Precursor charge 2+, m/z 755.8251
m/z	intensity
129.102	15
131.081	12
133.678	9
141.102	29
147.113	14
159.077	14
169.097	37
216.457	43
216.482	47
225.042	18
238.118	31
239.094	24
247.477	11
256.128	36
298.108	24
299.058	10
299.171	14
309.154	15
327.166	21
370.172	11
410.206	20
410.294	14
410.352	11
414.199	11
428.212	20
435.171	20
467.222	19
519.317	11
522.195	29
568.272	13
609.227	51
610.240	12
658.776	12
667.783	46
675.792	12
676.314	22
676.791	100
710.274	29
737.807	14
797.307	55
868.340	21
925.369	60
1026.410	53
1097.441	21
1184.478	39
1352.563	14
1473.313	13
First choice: GTPASATGASTSSHC[Trioxidation]K (very likely, 90%)
Modifications: trioxidation on C15 | Monoisotopic mass: 1509.6366 Da | Mass error: -0.6 ppm | Observed mass: 1509.636 Da | Order not shown by the fragments: G1-T2
Fragment ions: 129.102 -> y1-H2O, 131.081 -> a2, 141.102 -> internal-PA-CO, 147.113 -> y1, 159.077 -> b2, 169.097 -> internal-PA, 238.118 -> b3-H2O, 256.128 -> b3, 298.108 -> y2, 299.171 -> a4, 309.154 -> b4-H2O, 327.166 -> b4, 414.199 -> b5, 428.212 -> internal-PASAT, 435.171 -> y3, 467.222 -> b6-H2O, 522.195 -> y4, 568.272 -> b7-H2O, 609.227 -> y5, 667.783 -> y14-H2O²⁺, 676.791 -> y14²⁺, 710.274 -> y6, 797.307 -> y7, 868.340 -> y8, 925.369 -> y9, 1026.410 -> y10, 1097.441 -> y11, 1184.478 -> y12, 1352.563 -> y14

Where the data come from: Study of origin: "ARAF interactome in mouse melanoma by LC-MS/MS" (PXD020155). The sample was prepared from Mus musculus. Conditions of this sample: strain: NRAS-mutated mouse melanoma cells; material: cultured melanoma cells; medium: HAM F-12 with 10% fetal bovine serum; extract: anti-ARAF immunoprecipitation, on-bead tryptic digest. Proteins were subjected to digestion with trypsin. Fragmentation by HCD; spectra measured on Q Exactive HF-X.